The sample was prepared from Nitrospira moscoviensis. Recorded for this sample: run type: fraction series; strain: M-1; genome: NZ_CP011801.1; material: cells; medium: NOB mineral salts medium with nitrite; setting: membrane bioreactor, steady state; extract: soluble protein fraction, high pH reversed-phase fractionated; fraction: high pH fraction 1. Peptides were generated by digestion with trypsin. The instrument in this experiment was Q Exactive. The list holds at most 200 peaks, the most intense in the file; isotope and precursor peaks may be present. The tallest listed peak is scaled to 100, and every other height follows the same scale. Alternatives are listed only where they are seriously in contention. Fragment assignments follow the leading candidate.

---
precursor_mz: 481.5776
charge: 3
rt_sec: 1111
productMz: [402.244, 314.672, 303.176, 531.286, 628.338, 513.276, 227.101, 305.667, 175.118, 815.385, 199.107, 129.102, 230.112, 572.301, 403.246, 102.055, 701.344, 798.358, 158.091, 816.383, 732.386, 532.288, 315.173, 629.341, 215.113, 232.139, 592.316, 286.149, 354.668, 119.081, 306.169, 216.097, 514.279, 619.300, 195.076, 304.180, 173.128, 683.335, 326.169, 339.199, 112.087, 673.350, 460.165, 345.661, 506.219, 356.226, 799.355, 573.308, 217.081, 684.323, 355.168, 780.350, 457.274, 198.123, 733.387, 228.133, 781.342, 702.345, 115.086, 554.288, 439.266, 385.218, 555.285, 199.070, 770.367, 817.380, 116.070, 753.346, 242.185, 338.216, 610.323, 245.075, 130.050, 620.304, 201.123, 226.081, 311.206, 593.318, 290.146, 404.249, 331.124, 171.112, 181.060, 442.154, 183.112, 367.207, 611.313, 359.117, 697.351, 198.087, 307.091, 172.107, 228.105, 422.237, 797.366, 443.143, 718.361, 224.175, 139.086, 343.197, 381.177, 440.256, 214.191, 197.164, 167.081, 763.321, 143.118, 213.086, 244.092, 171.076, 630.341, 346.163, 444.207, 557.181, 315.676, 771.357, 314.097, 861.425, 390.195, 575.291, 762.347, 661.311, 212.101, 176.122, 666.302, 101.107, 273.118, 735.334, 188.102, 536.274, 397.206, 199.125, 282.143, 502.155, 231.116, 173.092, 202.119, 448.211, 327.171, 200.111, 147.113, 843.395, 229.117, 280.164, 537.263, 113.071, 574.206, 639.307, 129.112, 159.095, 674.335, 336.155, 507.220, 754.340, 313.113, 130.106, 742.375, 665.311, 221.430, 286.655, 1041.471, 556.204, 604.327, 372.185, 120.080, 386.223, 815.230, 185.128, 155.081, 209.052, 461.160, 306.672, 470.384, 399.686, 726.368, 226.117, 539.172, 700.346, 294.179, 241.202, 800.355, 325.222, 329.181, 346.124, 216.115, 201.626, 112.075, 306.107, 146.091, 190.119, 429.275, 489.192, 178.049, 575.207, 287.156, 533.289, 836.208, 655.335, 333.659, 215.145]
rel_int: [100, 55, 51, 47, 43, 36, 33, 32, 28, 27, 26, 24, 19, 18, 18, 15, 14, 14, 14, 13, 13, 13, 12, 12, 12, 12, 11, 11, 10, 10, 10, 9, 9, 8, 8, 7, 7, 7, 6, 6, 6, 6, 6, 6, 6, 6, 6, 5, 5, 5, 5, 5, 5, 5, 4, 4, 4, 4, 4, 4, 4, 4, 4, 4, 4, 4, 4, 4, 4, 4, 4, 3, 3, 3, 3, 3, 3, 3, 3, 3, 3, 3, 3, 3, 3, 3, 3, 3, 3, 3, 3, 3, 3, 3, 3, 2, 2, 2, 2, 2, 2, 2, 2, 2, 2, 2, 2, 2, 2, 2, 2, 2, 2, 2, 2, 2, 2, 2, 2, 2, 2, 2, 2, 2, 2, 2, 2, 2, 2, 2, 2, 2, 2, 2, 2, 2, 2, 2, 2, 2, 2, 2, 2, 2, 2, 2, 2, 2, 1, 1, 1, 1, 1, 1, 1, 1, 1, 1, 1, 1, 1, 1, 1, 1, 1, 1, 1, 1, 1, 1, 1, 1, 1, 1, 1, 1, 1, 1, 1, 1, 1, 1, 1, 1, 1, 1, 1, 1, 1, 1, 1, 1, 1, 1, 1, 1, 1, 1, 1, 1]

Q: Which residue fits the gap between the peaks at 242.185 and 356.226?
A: For a gap of 114.041, the match is asparagine (N), with residue mass 114.043.

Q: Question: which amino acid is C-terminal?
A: Arginine, symbol R.

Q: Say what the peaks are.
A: 175.118: y1 +R, 232.139: y2 +G, 303.176: y3 +A, 402.244: y4 +V, 531.286: y5 +E, 628.338: y6 +P, 314.672: y6++, 742.375: y7 +N, 242.185: b2 +KL, 356.226: b3 +N, 457.274: b4 +T, 572.301: b5 +D, 286.655: b5++, 701.344: b6 +E, 815.385: b7 +N, 1041.471: b9 +PE, 158.091: y1-NH3, 215.113: y2-NH3, 286.149: y3-NH3, 385.218: y4-NH3, 513.276: y5-H2O, 610.323: y6-H2O, 611.313: y6-NH3, 305.667: y6-H2O++, 224.175: b2-H2O, 338.216: b3-H2O, 339.199: b3-NH3, 439.266: b4-H2O, 554.288: b5-H2O, 683.335: b6-H2O, 798.358: b7-NH3, 399.686: b7-NH3++, 448.211: b8-NH3++, 101.107: a1, 214.191: a2, 673.350: a6, 143.118: VA-CO internal, 171.112: VA internal, 188.102: NT-CO internal, 198.087: NT-H2O internal, 199.070: TD-H2O internal, 199.107: PE-CO internal, 201.123: EV-CO internal, 212.101: NP internal, 216.097: NT internal, 217.081: TD internal, 226.081: EN-H2O internal, 227.101: PE internal, 228.133: LN internal, 229.117: EV internal, 244.092: EN internal, 245.075: DE internal, 313.113: NTD-H2O internal, 326.169: PEV internal, 329.181: LNT internal, 331.124: NTD internal, 346.124: TDE internal, 359.117: DEN internal, 397.206: PEVA internal, 444.207: LNTD internal, 460.165: NTDE internal, 102.055: immonium E, 112.087: immonium R-NH3, 129.112: immonium R, 159.095: y1-NH3 isotope, 176.122: y1 isotope, 200.111: PE-CO internal isotope, 216.115: y2-NH3 isotope, 228.105: PE internal isotope, 304.180: y3 isotope, 306.169: y6-H2O++ isotope, 306.672: y6-H2O++ 2nd isotope, 315.173: y6++ isotope, 315.676: y6++ 2nd isotope, 327.171: PEV internal isotope, 386.223: y4-NH3 isotope, 403.246: y4 isotope, 404.249: y4 2nd isotope, 514.279: y5-H2O isotope, 532.288: y5 isotope, 533.289: y5 2nd isotope, 573.308: b5 isotope, 629.341: y6 isotope, 630.341: y6 2nd isotope, 702.345: b6 isotope, 799.355: b7-NH3 isotope, 800.355: b7-NH3 2nd isotope, 816.383: b7 isotope, 817.380: b7 2nd isotope

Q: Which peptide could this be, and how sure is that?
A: KLNTDENPEVAGR 0.99

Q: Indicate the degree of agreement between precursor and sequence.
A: A theoretical m/z of 481.5793 puts the error at -3.6 ppm.

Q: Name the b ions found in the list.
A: b2, b3, b4, b5, b6, b7 and b9.

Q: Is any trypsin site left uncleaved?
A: Yes, 1; the enzyme did not cut after K1.

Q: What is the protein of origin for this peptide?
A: Thioredoxin (trxA, A0A0K2GBA9), residues 75 to 87.